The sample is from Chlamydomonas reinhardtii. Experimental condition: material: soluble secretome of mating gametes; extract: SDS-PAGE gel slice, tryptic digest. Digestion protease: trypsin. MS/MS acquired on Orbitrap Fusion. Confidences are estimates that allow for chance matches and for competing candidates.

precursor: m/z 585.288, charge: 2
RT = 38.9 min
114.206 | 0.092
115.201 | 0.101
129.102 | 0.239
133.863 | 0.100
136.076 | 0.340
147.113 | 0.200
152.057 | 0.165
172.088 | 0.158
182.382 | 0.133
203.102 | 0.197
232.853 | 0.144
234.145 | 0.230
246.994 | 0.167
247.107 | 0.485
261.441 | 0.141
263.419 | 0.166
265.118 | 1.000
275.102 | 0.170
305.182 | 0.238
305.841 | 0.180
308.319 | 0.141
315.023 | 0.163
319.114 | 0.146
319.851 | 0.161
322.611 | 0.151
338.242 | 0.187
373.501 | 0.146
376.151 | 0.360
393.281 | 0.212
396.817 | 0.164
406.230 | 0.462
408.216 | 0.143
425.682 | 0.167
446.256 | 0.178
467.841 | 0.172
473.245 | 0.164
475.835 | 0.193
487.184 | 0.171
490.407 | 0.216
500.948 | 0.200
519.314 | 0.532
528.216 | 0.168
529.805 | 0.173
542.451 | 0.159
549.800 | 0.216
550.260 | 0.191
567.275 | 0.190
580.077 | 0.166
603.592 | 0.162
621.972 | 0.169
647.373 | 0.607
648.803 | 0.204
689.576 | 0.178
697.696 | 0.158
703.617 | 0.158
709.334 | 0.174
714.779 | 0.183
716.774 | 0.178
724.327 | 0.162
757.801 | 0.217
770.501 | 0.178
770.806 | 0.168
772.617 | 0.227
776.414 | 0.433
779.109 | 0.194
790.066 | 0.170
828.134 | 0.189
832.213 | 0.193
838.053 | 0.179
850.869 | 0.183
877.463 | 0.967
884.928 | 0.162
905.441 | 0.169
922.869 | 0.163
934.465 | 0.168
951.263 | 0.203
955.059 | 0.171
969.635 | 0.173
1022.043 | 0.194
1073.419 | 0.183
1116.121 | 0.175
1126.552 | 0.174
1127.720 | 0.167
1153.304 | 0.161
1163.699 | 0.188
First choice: EYTEQLTASK
Confidence: 99%
Next best: none
Calculated monoisotopic mass: 1168.5612 Da
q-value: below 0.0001
From protein: Clathrin heavy chain (CHLRE_02g101400v5, A0A2K3E2B8)
Residues: 699-708
Neutral mass: 1168.561 Da
Identified fragments:
129.10 y_1-H2O
136.08 imm(Y)
147.11 y_1
234.15 y_2
265.12 a_2
275.10 b_2-H2O
305.18 y_3
376.15 b_3-H2O
406.23 y_4
519.31 y_5
647.37 y_6
776.41 y_7
877.46 y_8